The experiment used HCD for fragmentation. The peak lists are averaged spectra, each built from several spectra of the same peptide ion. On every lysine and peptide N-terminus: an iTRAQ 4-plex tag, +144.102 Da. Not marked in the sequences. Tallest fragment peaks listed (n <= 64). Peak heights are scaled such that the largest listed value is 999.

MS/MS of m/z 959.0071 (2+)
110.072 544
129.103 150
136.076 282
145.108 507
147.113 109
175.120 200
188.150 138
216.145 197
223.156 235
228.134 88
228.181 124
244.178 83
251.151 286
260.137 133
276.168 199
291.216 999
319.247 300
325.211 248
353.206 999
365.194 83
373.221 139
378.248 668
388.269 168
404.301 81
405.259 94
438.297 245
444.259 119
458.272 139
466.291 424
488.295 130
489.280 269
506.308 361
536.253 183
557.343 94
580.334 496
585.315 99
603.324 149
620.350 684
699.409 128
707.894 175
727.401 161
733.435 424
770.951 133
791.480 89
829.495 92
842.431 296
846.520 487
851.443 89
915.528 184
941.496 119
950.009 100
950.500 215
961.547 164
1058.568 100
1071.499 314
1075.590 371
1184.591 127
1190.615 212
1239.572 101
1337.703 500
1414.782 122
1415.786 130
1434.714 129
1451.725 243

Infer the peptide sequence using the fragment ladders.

The 2+ precursor ion, m/z 959.0071, has neutral mass 1916.000 Da.

y series, C-terminal end first, starting from the mass of water plus a proton (19.018):
y1 291.216: +272.198 = K(+144.10)
y2 378.248: +87.032 = S
y3 506.308: +128.060 = Q
y4 620.350: +114.042 = N
y5 733.435: +113.085 = L/I
y6 846.520: +113.085 = L/I
y7 961.547: +115.027 = D
y8 1075.590: +114.043 = N
y9 1190.615: +115.025 = D
y11 1451.725: +261.110 = possibly F + N
MH+ minus the last y ion: 465.28 = an unresolved gap

b ions, from the N-terminus, starting at a proton (1.007):
b1 216.145: +215.138 = A with the terminal +144.10
b2 353.206: +137.061 = H
b3 466.291: +113.085 = L/I
b4 580.334: +114.043 = N
b5 727.401: +147.067 = F
b6 842.431: +115.030 = D
b8 1071.499: +229.068 = possibly D + N
b9 1184.591: +113.092 = L/I

For the matched peptide, AHLNFDNDLLNQSK, the calculated mass is 1916.000 Da. The masses do not tell L from I, so that choice is not read from the ladders.

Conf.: 99%
Peak assignments:
291.216  y1
353.206  b2
620.350  y4
378.248  y2
110.072  H immonium
145.108  intact tag
580.334  b4
846.520  y6
733.435  y5
466.291  b3
1075.590  y8
506.308  y3
1071.499  b8
842.431  b6
251.151  int. HL
489.280  y3-NH3
325.211  a2
438.297  a3
1451.725  y11
223.156  int. HL-CO
950.500  p-NH3 2+
1190.615  y9
216.145  b1
536.253  b8 2+
961.547  y7
727.401  b5
603.324  y4-NH3
188.150  a1
488.295  y3-H2O
1434.714  y11-NH3
699.409  a5
1184.591  b9
1058.568  y8-NH3
950.009  p-H2O 2+
829.495  y6-NH3
851.443  y13 2+
228.134  int. LN
365.194  int. HLN